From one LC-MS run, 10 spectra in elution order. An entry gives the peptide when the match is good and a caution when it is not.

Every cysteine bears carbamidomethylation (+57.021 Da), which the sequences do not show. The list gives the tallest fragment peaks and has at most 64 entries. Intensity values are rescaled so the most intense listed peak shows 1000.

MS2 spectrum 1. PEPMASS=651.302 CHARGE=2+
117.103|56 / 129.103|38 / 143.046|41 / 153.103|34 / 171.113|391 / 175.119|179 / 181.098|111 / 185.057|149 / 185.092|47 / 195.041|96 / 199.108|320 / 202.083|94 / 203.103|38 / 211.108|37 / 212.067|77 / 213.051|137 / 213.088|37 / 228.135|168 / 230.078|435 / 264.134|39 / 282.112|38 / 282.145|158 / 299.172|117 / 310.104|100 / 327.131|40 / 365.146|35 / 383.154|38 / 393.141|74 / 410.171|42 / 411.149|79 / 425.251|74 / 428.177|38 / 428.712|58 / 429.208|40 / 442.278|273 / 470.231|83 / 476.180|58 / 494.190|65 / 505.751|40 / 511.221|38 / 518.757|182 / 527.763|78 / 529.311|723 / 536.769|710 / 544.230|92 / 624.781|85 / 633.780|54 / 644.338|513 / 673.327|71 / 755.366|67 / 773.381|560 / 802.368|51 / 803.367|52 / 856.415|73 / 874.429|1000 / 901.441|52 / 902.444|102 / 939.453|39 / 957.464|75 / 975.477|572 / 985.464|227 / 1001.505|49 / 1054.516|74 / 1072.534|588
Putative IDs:
* DNPTTEDSPGLR (confidence 0.99)
Measured neutral mass: 1300.589 Da
Order taken from the database: D1-N2, P9-L11
Peak annotations: 175.119 y1 +R, 442.278 y4 +PGL, 529.311 y5 +S, 644.338 y6 +D, 773.381 y7 +E, 874.429 y8 +T, 975.477 y9 +T, 1072.534 y10 +P, 536.769 y10 2+, 230.078 b2 +DN, 327.131 b3 +P, 428.177 b4 +T, 425.251 y4-NH3, 755.366 y7-H2O, 856.415 y8-H2O, 428.712 y8-H2O 2+, 429.208 y8-NH3 2+, 957.464 y9-H2O, 1054.516 y10-H2O, 527.763 y10-H2O 2+, 212.067 b2-H2O, 213.051 b2-NH3, 310.104 b3-NH3, 410.171 b4-H2O, 411.149 b4-NH3, 511.221 b5-H2O, 202.083 a2, 171.113 internal GL, 181.098 internal PT-H2O, 185.092 internal SP, 199.108 internal PT, 203.103 internal TT, 544.230 internal PTTED

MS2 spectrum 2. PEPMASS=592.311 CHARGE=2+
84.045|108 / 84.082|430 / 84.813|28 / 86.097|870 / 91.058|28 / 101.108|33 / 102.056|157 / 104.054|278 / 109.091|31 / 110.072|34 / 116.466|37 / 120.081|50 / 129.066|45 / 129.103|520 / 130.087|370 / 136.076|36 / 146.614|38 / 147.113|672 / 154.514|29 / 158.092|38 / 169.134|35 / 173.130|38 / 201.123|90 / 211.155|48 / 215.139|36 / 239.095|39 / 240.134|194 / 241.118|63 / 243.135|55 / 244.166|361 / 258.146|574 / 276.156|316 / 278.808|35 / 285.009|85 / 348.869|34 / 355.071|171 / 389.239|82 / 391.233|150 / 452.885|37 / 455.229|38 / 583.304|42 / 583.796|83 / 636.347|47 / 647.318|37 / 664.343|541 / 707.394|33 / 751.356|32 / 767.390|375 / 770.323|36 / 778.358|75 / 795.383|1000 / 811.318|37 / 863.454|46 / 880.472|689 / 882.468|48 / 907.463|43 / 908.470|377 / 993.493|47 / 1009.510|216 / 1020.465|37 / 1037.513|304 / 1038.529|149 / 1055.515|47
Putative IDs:
* RVYTSGMIEK (confidence 0.90)
Measured neutral mass: 1182.607 Da
Order taken from the database: R1-G6
Peak annotations: 147.113 y1 +K, 276.156 y2 +E, 389.239 y3 +I, 664.343 b6, 795.383 b7 +M, 908.470 b8 +I, 1037.513 b9 +E, 129.103 y1-H2O, 130.087 y1-NH3, 258.146 y2-H2O, 1009.510 y9-H2O, 647.318 b6-NH3, 778.358 b7-NH3, 636.347 a6, 767.390 a7, 880.472 a8, 583.304 p-H2O 2+, 583.796 p-NH3 2+, 215.139 internal IE-CO, 243.135 internal IE, 84.045 E-H2O immonium, 84.082 K-NH3 immonium, 86.097 L/I immonium, 101.108 K immonium, 102.056 E immonium, 104.054 M immonium, 136.076 Y immonium

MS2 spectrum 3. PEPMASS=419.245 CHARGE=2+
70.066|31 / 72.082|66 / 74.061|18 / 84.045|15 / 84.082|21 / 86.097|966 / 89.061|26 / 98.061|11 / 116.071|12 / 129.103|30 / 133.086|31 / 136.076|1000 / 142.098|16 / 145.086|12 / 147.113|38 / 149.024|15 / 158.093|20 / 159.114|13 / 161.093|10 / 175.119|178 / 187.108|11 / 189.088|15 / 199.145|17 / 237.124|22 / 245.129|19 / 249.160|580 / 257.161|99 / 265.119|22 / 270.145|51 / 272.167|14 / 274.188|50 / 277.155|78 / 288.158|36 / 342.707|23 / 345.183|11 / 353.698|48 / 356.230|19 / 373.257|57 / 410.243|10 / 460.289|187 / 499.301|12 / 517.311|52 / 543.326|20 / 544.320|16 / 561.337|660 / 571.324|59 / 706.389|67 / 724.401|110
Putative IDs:
* LYTSVVR (confidence 0.99)
Measured neutral mass: 836.475 Da
Order taken from the database: none
Peak annotations: 175.119 y1 +R, 274.188 y2 +V, 373.257 y3 +V, 460.289 y4 +S, 561.337 y5 +T, 724.401 y6 +Y, 277.155 b2 +LY, 158.093 y1-NH3, 257.161 y2-NH3, 356.230 y3-NH3, 543.326 y5-H2O, 272.167 y5-H2O 2+, 706.389 y6-H2O, 353.698 y6-H2O 2+, 249.160 a2, 410.243 p-H2O 2+, 159.114 internal SV-CO, 161.093 internal TS-CO, 187.108 internal SV, 189.088 internal TS, 199.145 internal VV, 237.124 internal YT-CO, 265.119 internal YT, 270.145 internal TSV-H2O, 288.158 internal TSV, 72.082 V immonium, 74.061 T immonium, 86.097 L/I immonium, 136.076 Y immonium

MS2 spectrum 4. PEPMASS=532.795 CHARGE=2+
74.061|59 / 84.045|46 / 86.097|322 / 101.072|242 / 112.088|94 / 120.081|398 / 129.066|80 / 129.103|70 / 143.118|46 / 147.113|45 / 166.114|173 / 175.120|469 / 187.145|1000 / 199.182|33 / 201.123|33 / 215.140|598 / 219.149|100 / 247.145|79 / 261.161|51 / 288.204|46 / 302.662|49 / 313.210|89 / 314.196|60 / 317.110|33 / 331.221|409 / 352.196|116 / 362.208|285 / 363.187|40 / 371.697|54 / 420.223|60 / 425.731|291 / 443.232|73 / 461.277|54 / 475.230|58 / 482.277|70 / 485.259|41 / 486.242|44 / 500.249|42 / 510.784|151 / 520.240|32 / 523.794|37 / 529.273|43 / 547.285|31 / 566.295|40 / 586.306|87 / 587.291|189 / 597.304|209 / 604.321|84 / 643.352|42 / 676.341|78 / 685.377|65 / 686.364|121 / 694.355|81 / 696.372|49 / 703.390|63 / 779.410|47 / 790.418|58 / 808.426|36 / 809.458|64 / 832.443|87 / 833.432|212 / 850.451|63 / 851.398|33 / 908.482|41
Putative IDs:
* TLFVTGDRR (confidence 0.99)
Measured neutral mass: 1063.575 Da
Order taken from the database: T5-D7
Peak annotations: 175.120 y1 +R, 331.221 y2 +R, 604.321 y5 +TGD, 302.662 y5 2+, 703.390 y6 +V, 352.196 y6 2+, 850.451 y7 +F, 425.731 y7 2+, 482.277 y8 2+ +L, 215.140 b2 +TL, 362.208 b3 +F, 461.277 b4 +V, 313.210 y2-H2O, 314.196 y2-NH3, 485.259 y4-H2O, 486.242 y4-NH3, 586.306 y5-H2O, 587.291 y5-NH3, 685.377 y6-H2O, 686.364 y6-NH3, 832.443 y7-H2O, 833.432 y7-NH3, 74.061 a1, 187.145 a2, 523.794 p-H2O 2+, 201.123 internal VT, 219.149 internal FV-CO, 247.145 internal FV, 261.161 internal LF, 86.097 L/I immonium, 112.088 R-NH3 immonium, 120.081 F immonium

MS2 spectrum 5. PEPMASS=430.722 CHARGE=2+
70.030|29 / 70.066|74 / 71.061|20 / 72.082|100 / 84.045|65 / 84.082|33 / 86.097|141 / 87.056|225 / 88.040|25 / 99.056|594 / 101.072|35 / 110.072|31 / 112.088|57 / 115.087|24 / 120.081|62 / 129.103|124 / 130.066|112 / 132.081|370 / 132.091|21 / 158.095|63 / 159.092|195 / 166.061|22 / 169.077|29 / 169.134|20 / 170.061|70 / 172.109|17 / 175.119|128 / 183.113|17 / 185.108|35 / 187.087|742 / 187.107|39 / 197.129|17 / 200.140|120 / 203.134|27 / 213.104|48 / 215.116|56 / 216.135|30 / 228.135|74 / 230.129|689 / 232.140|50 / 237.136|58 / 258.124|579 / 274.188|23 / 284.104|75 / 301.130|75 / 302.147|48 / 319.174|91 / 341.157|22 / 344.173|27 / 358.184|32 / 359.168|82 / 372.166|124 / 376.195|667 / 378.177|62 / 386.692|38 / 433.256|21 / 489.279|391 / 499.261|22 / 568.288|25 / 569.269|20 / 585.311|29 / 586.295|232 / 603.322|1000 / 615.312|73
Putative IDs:
* AWNLGSGR (confidence 0.99)
Measured neutral mass: 859.429 Da
Order taken from the database: A1-W2
Peak annotations: 175.119 y1 +R, 232.140 y2 +G, 319.174 y3 +S, 376.195 y4 +G, 489.279 y5 +L, 603.322 y6 +N, 258.124 b2 +AW, 372.166 b3 +N, 158.095 y1-NH3, 215.116 y2-NH3, 302.147 y3-NH3, 358.184 y4-H2O, 359.168 y4-NH3, 585.311 y6-H2O, 586.295 y6-NH3, 386.692 y7-NH3 2+, 230.129 a2, 344.173 a3, 200.140 internal NL-CO, 228.135 internal NL, 301.130 internal WN, 86.097 L/I immonium, 87.056 N immonium, 112.088 R-NH3 immonium, 159.092 W immonium

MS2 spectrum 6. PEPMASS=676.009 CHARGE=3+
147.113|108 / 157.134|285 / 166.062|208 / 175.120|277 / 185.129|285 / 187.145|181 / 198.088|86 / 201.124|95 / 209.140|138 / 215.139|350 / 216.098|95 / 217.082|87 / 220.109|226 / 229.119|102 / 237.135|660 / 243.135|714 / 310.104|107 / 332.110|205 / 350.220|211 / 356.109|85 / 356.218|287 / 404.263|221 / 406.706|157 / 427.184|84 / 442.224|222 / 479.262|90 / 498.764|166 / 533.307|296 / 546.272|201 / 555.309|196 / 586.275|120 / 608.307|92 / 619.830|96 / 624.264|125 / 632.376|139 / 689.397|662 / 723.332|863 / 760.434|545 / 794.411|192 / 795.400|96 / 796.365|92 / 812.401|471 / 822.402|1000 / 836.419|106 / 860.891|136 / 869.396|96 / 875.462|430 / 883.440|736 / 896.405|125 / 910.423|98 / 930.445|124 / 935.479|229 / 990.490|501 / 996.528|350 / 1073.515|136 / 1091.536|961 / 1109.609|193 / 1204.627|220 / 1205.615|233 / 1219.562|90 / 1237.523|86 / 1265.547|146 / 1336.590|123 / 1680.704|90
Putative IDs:
* VHIEEDVITDDAGVETKR (confidence 0.99)
Measured neutral mass: 2025.005 Da
Order taken from the database: V1-H2, T16-K17
Peak annotations: 175.120 y1 +R, 404.263 y3 +TK, 533.307 y4 +E, 632.376 y5 +V, 689.397 y6 +G, 760.434 y7 +A, 875.462 y8 +D, 990.490 y9 +D, 1091.536 y10 +T, 546.272 y10 2+, 1204.627 y11 +I, 237.135 b2 +VH, 350.220 b3 +I, 479.262 b4 +E, 608.307 b5 +E, 723.332 b6 +D, 822.402 b7 +V, 935.479 b8 +I, 209.140 a2, 794.411 a7, 187.145 internal IT-CO, 201.124 internal VE-CO, 215.139 internal IT, 217.082 internal TD, 229.119 internal VE, 243.135 internal IE, 332.110 internal TDD

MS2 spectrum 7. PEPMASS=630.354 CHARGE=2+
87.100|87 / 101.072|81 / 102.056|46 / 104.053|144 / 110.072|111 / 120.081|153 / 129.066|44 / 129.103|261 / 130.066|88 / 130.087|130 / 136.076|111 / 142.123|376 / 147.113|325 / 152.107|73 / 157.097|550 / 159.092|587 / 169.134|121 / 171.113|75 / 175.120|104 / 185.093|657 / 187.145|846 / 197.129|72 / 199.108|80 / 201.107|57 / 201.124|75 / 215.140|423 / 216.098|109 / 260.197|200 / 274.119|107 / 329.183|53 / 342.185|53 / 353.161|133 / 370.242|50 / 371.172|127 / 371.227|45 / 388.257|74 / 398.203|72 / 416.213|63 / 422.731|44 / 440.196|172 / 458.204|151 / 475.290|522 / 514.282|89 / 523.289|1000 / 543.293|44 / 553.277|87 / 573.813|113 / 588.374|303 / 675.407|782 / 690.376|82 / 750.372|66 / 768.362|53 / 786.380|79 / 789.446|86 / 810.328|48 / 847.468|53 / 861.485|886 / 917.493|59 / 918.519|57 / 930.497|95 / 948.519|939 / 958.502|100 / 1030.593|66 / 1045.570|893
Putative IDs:
* ITPSWSISQLK (confidence 0.99)
Measured neutral mass: 1258.693 Da
Order taken from the database: none
Peak annotations: 147.113 y1 +K, 260.197 y2 +L, 388.257 y3 +Q, 475.290 y4 +S, 588.374 y5 +I, 675.407 y6 +S, 861.485 y7 +W, 948.519 y8 +S, 1045.570 y9 +P, 523.289 y9 2+, 573.813 y10 2+ +T, 215.140 b2 +IT, 129.103 y1-H2O, 130.087 y1-NH3, 371.227 y3-NH3, 422.731 y7-NH3 2+, 514.282 y9-H2O 2+, 197.129 b2-H2O, 187.145 a2, 157.097 internal PS-CO, 171.113 internal TP-CO, 185.093 internal PS, 199.108 internal TP, 201.124 internal SI, 216.098 internal SQ, 274.119 internal SW, 329.183 internal ISQ, 353.161 internal PSW-H2O, 371.172 internal PSW, 416.213 internal SISQ, 458.204 internal PSWS, 101.072 Q immonium, 159.092 W immonium

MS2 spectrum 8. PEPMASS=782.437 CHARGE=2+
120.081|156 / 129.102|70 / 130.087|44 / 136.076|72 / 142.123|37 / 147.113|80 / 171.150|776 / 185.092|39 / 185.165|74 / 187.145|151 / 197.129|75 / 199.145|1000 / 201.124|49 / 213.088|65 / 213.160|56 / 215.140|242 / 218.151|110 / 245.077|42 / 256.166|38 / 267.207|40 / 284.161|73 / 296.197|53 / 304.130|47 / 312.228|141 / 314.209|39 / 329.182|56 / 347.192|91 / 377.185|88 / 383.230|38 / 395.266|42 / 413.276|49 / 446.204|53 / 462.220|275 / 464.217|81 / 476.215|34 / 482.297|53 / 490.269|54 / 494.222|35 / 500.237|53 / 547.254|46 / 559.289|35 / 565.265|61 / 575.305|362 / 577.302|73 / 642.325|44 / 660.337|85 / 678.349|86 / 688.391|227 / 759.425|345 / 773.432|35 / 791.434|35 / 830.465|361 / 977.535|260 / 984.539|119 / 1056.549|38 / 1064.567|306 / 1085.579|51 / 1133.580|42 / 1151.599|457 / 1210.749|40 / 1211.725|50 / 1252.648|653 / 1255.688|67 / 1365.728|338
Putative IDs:
* VVITSSFAAIIDEAK (confidence 0.99)
Measured neutral mass: 1562.859 Da
Order taken from the database: none
Peak annotations: 147.113 y1 +K, 218.151 y2 +A, 347.192 y3 +E, 462.220 y4 +D, 575.305 y5 +I, 688.391 y6 +I, 759.425 y7 +A, 830.465 y8 +A, 977.535 y9 +F, 1064.567 y10 +S, 1151.599 y11 +S, 1252.648 y12 +T, 1365.728 y13 +I, 199.145 b2 +VV, 312.228 b3 +I, 413.276 b4 +T, 129.102 y1-H2O, 130.087 y1-NH3, 201.124 y2-NH3, 329.182 y3-H2O, 1133.580 y11-H2O, 395.266 b4-H2O, 482.297 b5-H2O, 171.150 a2, 773.432 p-H2O 2+, 185.165 internal VI-CO, 187.145 internal IT-CO, 197.129 internal IT-H2O, 213.160 internal VI, 215.140 internal IT, 245.077 internal DE, 256.166 internal AAI, 296.197 internal VIT-H2O, 314.209 internal VIT, 377.185 internal SFAA, 120.081 F immonium

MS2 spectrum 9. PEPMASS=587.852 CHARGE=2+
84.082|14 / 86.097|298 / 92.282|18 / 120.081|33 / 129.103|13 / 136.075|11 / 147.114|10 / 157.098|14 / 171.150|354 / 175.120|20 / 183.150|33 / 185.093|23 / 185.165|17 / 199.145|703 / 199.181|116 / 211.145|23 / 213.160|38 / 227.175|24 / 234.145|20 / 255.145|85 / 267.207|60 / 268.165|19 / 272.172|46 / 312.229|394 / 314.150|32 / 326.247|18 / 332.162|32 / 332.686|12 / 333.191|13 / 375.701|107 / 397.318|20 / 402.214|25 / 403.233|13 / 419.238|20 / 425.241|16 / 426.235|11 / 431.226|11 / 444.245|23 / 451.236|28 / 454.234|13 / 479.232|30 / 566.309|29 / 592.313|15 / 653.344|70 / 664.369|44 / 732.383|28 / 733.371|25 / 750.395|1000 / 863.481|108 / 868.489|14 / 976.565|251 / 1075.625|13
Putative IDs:
* VVLIPSFFPR (confidence 0.99)
Measured neutral mass: 1173.689 Da
Order taken from the database: none
Peak annotations: 175.120 y1 +R, 272.172 y2 +P, 419.238 y3 +F, 566.309 y4 +F, 653.344 y5 +S, 750.395 y6 +P, 375.701 y6 2+, 863.481 y7 +I, 976.565 y8 +L, 1075.625 y9 +V, 199.145 b2 +VV, 312.229 b3 +L, 255.145 y2-NH3, 402.214 y3-NH3, 732.383 y6-H2O, 733.371 y6-NH3, 171.150 a2, 157.098 internal PS-CO, 183.150 internal IP-CO, 185.093 internal PS, 185.165 internal VL-CO, 199.181 internal LI-CO, 211.145 internal IP, 213.160 internal VL, 227.175 internal LI, 314.150 internal PSF-H2O, 326.247 internal VLI, 332.162 internal PSF, 479.232 internal PSFF, 86.097 L/I immonium, 120.081 F immonium

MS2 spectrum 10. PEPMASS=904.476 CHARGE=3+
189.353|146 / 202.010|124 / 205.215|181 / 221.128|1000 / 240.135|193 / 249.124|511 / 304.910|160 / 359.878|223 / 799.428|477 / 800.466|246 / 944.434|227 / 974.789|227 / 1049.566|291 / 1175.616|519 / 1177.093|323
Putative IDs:
* TFLPAADSLLEMM[Oxidation]ILHLPSPATAQK (confidence 0.30)
* TFLPAADSLLEM[Oxidation]MILHLPSPATAQK (confidence 0.30)
The peaks do not settle the modification site.
Measured neutral mass: 2710.406 Da
Peak annotations (first sequence): 799.428 y8, 1049.566 y10 +HL, 1175.616 y22 2+, 249.124 b2 +TF, 221.128 a2, 240.135 internal PAA

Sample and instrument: Organism of origin: Fusarium graminearum. Digestion enzyme: trypsin. Instrument: Q Exactive.